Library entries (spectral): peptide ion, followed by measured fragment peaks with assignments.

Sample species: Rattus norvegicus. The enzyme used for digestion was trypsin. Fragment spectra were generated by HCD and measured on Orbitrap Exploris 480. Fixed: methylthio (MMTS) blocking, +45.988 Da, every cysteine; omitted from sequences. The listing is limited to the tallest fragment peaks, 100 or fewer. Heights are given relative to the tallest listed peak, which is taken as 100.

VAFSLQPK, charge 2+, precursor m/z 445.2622
110.071	2	?
120.081	10	F immonium
129.102	13	y1-18
136.076	2	?
143.118	11	a2
147.113	2	y1
157.099	3	?
157.133	55	?
171.113	9	b2
175.119	4	?
185.128	20	?
191.118	1	?
242.150	18	?
244.165	7	y2
259.140	2	?
276.167	1	?
313.223	6	?
330.180	3	?
347.204	4	?
355.195	1	y3-17
415.729	5	?
437.250	2	?
476.251	1	?
485.309	1	y4
494.272	6	?
534.270	1	?
551.293	57	?
572.339	6	y5
650.362	10	?
672.344	1	?
689.378	1	?
690.357	2	?
707.383	100	?
719.408	11	y6
790.444	7	y7
820.461	2	?
Posterior probability: 99%

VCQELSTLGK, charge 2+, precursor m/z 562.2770
120.081	28	?
122.009	16	?
129.103	9	y1-18
130.086	5	y1-17
145.544	3	?
147.113	11	y1
167.031	6	?
169.097	3	?
171.149	3	?
173.075	24	?
182.068	3	?
185.092	3	?
186.124	5	y2-18
195.078	2	?
204.134	34	y2
213.087	3	?
221.078	100	a2
223.074	5	?
233.165	28	?
241.082	5	?
243.135	3	EL internal
249.072	31	b2
253.097	2	?
258.109	12	QE internal
261.037	5	?
261.127	3	?
261.161	8	?
266.097	3	?
276.153	2	?
278.062	20	CQ internal
297.153	4	?
309.695	4	y6^2
317.217	16	y3
328.115	9	?
354.165	3	?
371.193	3	QEL internal
377.131	13	b3
390.166	2	?
407.103	11	CQE internal
413.204	4	?
418.267	21	y4
423.189	3	?
429.240	53	y8-18^2
432.193	29	?
438.249	7	y8^2
478.179	2	?
495.720	10	?
504.235	10	y9-17^2
505.297	58	y5
505.740	2	?
512.748	6	y9^2
520.193	4	CQEL internal
524.236	3	?
536.274	19	?
538.787	3	?
542.259	3	?
560.244	3	?
618.381	53	y6
637.328	3	?
651.303	8	?
711.383	3	?
717.269	3	?
729.410	9	y7-18
747.423	79	y7
757.391	3	?
766.329	10	?
840.458	5	?
845.394	2	?
857.479	12	y8-18
858.456	45	y8-17
863.377	36	?
875.482	72	y8
877.477	3	?
989.457	3	?
1007.463	10	?
1024.478	70	y9
Posterior probability: 99%

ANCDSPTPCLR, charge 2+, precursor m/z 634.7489
110.071	5	?
120.081	23	?
129.102	11	?
130.065	9	?
130.086	5	?
136.076	85	?
141.066	13	?
147.113	12	?
158.092	6	a2
169.061	20	b2-17
173.128	6	?
175.119	32	y1
185.092	4	?
186.087	47	b2
187.071	9	?
191.118	8	?
199.181	5	?
201.123	5	?
213.087	14	?
219.112	5	?
237.135	7	?
258.144	4	?
264.047	4	?
269.125	5	?
276.156	8	?
277.118	4	?
288.204	5	y2
290.062	5	?
299.139	33	?
304.162	8	?
316.096	27	?
334.105	8	?
335.084	4	b3
352.064	6	CDS internal
360.156	16	?
366.680	5	y6^2
369.175	4	?
375.132	9	?
385.118	21	?
387.130	5	?
401.191	4	y7-18^2
403.128	16	?
423.224	32	?
435.203	8	?
461.206	9	?
462.238	22	?
470.207	10	?
488.219	8	?
489.198	32	?
498.202	11	?
506.238	23	?
507.223	7	?
516.200	5	?
517.222	6	y4-17
520.114	4	b5-17
522.234	4	?
534.254	27	y4
537.145	4	b5
538.250	9	?
547.748	10	?
587.280	5	?
588.778	6	?
597.782	4	?
602.817	7	?
603.789	4	?
609.299	4	?
610.794	7	?
612.789	5	?
617.287	14	y5-18
619.799	10	?
625.801	14	?
651.278	13	?
686.347	5	?
686.420	7	?
687.435	7	?
714.341	4	y6-18
732.353	73	y6
734.349	100	?
750.345	23	?
819.385	39	y7
825.382	4	?
826.375	7	?
833.450	4	?
834.456	4	?
847.433	18	?
863.434	7	?
886.458	6	?
887.479	5	?
916.431	6	?
919.512	5	?
934.447	50	?
940.405	12	?
941.411	28	?
950.465	8	?
951.455	5	?
1032.596	5	?
1065.385	4	?
1083.408	33	y9
1104.475	11	?
1230.652	5	?
Posterior probability: 99%